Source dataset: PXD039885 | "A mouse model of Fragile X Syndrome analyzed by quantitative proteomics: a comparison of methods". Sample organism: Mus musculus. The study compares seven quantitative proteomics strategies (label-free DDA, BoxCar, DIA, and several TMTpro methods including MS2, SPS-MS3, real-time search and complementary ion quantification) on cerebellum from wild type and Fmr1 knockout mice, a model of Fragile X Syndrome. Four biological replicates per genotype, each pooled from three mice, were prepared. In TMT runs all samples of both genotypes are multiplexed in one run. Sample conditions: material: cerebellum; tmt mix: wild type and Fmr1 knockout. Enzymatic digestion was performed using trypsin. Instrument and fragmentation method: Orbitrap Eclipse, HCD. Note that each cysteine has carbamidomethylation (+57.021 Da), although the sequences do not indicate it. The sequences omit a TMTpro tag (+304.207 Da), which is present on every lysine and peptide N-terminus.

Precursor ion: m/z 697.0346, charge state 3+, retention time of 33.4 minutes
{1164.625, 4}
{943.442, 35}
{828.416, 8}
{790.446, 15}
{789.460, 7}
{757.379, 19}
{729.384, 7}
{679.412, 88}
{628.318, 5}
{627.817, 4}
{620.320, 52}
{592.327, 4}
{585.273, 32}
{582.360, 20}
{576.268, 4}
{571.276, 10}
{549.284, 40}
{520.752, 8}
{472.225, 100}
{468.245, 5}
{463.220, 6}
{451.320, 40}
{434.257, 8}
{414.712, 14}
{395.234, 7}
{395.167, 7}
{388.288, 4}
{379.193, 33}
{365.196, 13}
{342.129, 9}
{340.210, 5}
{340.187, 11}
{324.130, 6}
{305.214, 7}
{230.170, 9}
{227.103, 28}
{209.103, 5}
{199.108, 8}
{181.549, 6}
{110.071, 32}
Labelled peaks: 451.320 (y1 +K), 582.360 (y2 +M), 679.412 (y3 +P), 340.210 (y3 2+), 434.257 (b1 +E), 549.284 (b2 +D), 620.320 (b3 +A), 757.379 (b4 +H), 379.193 (b4 2+), 828.416 (b5 +A), 414.712 (b5 2+), 943.442 (b6 +D), 472.225 (b6 2+), 520.752 (b7 2+ +P), 585.273 (b8 2+ +E), 789.460 (y4-H2O), 790.446 (y4-NH3), 463.220 (b6-H2O 2+), 576.268 (b8-H2O 2+), 592.327 (a3), 729.384 (a4), 199.108 (internal PE-CO), 209.103 (internal AH), 227.103 (internal PE), 324.130 (internal DAH), 340.187 (internal PEI), 342.129 (internal DPE), 395.167 (internal DAHA), 468.245 (internal PEIQ), 110.071 (immonium H), 305.214 (intact tag)
Leading candidate: EDAHADPEIQPMK, probability 0.99
PTMs: only the fixed ones | Theoretical neutral mass: 2088.0807 Da | Precursor error: +0.6 ppm | Share of listed intensity explained: 92% | Residues the ladder does not order: I9-Q10